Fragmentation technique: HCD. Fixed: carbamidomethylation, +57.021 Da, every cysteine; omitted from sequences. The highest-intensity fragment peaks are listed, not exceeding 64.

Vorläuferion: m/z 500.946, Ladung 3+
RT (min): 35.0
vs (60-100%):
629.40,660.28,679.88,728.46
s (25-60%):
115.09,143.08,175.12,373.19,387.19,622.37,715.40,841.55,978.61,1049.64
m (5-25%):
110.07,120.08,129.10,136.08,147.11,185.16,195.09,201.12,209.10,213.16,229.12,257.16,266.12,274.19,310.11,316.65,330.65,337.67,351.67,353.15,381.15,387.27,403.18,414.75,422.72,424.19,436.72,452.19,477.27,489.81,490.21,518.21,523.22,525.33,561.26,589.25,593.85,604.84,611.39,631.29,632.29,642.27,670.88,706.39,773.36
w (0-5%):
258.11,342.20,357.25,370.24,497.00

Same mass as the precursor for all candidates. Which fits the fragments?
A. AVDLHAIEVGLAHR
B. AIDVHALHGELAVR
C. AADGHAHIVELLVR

C, sequence AADGHAHIVELLVR.

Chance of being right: 0.99
Fragment assignments:
ion	m/z
y_1	175.12
y_2	274.19
y_3	387.27
y_5	629.40
y_6	728.46
y_7	841.55
y_8	978.61
y_8^2	489.81
y_9	1049.64
y_9^2	525.33
y_10^2	593.85
y_11^2	622.37
y_12^2	679.88
y_13^2	715.40
y_13^3	477.27
b_2	143.08
b_3	258.11
b_5	452.19
b_6	523.22
b_7	660.28
b_7^2	330.65
b_8	773.36
b_8^2	387.19
b_9^2	436.72
y_2-NH3	257.16
y_3-NH3	370.24
y_5-H2O	611.39
y_12-H2O^2	670.88
y_13-H2O^2	706.39
b_7-H2O	642.27
a_2	115.09
a_5	424.19
a_7	632.29
internal IV-CO	185.16
internal GH	195.09
internal VE-CO	201.12
internal HA	209.10
internal IV	213.16
internal VE	229.12
internal GHA	266.12
internal DGH	310.11
internal IVE	342.20
internal ADGH	381.15
internal GHAH	403.18
imm. H	110.07